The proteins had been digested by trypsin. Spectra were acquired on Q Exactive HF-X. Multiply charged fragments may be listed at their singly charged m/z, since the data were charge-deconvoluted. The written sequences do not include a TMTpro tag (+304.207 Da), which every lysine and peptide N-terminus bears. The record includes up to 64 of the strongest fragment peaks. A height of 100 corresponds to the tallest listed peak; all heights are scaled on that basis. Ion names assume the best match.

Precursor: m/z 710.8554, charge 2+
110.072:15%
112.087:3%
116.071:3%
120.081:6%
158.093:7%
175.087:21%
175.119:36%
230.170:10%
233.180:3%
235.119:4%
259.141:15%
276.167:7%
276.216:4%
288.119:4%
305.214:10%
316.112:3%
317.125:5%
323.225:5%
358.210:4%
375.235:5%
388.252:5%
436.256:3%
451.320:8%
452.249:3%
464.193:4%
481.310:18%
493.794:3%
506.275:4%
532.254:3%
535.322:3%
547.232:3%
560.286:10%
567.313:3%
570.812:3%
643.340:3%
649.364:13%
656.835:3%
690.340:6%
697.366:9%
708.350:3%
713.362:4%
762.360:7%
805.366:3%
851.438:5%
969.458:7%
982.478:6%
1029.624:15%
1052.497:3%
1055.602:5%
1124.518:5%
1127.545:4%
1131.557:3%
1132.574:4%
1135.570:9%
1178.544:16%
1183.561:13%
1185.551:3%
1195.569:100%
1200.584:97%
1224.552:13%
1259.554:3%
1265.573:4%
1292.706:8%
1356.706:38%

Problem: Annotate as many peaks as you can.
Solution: y1 = 175.12, y2-NH3 = 259.14, b3-CH4SO = 649.36, intact tag = 305.21, y7 = 969.46, y2 = 276.17, y1-NH3 = 158.09, b5-CH4SO = 982.48, y5-H2O = 690.34, imm(F) = 120.08, y3 = 375.24, y3-NH3 = 358.21, b3 = 713.36, b6-H2O = 1127.55, imm(R-NH3) = 112.09, b1 = 452.25, y5 = 708.35, y6-NH3 = 805.37, b2-CH4SO = 535.32

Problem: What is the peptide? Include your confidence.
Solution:
#1 M[Oxidation]FNWM[Oxidation]VTR, probability 90%
#2 M[Oxidation]FNW[Oxidation]MVTR, probability 10%
The fragments leave the site open.

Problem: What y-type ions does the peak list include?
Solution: y1, y2, y3, y5 and y7.

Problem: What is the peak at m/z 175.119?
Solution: For m/z 175.119, the assignment is y1: the last residue (R), charge 1+.

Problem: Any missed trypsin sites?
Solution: No, none.